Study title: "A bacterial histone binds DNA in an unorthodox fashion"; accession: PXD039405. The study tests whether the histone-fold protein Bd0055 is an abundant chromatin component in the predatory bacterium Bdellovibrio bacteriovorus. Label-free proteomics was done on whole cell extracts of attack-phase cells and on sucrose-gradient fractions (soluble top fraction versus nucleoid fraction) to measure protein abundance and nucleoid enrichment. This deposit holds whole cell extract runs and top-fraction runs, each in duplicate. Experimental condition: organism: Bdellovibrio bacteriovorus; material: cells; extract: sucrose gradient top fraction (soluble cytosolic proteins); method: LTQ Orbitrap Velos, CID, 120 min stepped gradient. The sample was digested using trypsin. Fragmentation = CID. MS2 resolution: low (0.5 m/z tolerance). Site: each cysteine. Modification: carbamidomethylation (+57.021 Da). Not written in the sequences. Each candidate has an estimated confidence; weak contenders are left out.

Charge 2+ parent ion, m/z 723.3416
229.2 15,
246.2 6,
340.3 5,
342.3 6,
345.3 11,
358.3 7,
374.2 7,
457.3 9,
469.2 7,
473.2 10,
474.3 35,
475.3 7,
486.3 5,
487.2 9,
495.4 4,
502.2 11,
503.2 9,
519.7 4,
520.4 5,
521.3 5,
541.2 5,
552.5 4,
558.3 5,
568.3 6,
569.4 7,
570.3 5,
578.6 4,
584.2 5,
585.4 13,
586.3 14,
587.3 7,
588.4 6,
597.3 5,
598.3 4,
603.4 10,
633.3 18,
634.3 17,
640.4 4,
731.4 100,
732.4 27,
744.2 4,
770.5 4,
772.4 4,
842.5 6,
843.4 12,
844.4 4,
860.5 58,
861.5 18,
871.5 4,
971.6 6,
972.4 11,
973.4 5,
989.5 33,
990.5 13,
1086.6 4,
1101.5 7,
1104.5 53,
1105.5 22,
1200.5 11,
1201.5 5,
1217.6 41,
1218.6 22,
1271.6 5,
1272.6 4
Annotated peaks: y7 731.4, y8 860.5, y10 1104.5, y11 1217.6, y4 474.3, y9 989.5, y7 iso1 732.4, y11 iso1 1218.6, y10 iso1 1105.5, y8 iso1 861.5, b2 229.2, b5 586.3, y9 iso1 990.5, y5-18 585.4, b8 843.4, y3 345.3, b9 972.4, b11 1200.5, y5 603.4, b4 457.3, b5 iso1 587.3, b10 1101.5, y4 iso1 475.3, y9-18 971.6, y2 246.2, b3 342.3, y8-18 842.5, b5-18 568.3, b9 iso1 973.4, a5 558.3, b11 iso1 1201.5, b12 1271.6, b7 772.4, b8 iso1 844.4, y10-18 1086.6, b12 iso1 1272.6, y9^2 495.4
Sequence: VEIDEEGAEEVAR
Probability correct: 99%
Mods: none | Elemental formula: C59H96N16O26 | Theoretical neutral mass: 1444.6682 Da | Precursor mass error: +0.3 ppm | Matched intensity: 78% | Bonds covered: 11 of 12 | Observed mass: 1444.669 Da